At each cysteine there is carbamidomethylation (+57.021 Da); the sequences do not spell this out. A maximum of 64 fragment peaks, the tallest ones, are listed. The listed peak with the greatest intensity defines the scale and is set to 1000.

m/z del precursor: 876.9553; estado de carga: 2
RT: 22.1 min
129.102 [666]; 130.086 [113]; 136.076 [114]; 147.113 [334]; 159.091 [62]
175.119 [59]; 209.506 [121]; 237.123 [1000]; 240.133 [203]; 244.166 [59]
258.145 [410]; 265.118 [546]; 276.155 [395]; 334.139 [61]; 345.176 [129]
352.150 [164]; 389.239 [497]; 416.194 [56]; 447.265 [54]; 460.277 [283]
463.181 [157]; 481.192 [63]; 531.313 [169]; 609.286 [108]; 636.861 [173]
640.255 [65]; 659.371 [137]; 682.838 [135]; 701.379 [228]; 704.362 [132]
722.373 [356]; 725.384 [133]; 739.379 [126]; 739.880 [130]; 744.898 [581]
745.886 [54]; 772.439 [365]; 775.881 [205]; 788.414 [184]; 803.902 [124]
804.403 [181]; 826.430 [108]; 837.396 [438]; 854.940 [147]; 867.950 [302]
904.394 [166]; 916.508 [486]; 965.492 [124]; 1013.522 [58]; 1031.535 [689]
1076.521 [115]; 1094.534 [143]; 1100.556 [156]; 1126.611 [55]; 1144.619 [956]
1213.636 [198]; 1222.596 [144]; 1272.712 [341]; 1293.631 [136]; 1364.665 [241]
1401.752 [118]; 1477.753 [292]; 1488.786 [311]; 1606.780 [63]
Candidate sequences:
1. TYSEKLDKEQAALEK, probability 99%
Mods: none; Calculated mass: 1751.8941 Da; Explained intensity: 86%; Bond coverage: 14 of 14; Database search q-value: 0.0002; Order not shown by the fragments: none
Fragment assignments: 129.102 [y1-H2O], 130.086 [y1-NH3], 136.076 [immonium Y], 147.113 [y1], 237.123 [a2], 258.145 [y2-H2O], 265.118 [b2], 276.155 [y2], 334.139 [b3-H2O], 345.176 [SEK internal], 352.150 [b3], 389.239 [y3], 460.277 [y4], 463.181 [b4-H2O], 481.192 [b4], 531.313 [y5], 609.286 [b5], 636.861 [y11²⁺], 659.371 [y6], 682.838 [b12²⁺], 701.379 [y12²⁺], 704.362 [b6-H2O], 722.373 [b6], 739.379 [b13²⁺], 739.880 [b13²⁺ isotope], 744.898 [y13²⁺], 788.414 [y7], 803.902 [b14²⁺], 804.403 [b14²⁺ isotope], 826.430 [y14²⁺], 837.396 [b7], 867.950 [prec-H2O²⁺], 916.508 [y8], 965.492 [b8], 1013.522 [y9-H2O], 1031.535 [y9], 1076.521 [b9-H2O], 1094.534 [b9], 1126.611 [y10-H2O], 1144.619 [y10], 1222.596 [b10], 1272.712 [y11], 1293.631 [b11], 1364.665 [b12], 1401.752 [y12], 1477.753 [b13], 1488.786 [y13], 1606.780 [b14]

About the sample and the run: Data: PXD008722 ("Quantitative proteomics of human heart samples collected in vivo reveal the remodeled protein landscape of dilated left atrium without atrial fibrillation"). Sample: Homo sapiens. Conditions of this sample: material: right atrium biopsy; clinical group: mitral valve regurgitation; fraction: 1. Peptides were produced with trypsin as the protease. The spectra come from Q Exactive, and fragmentation was by HCD.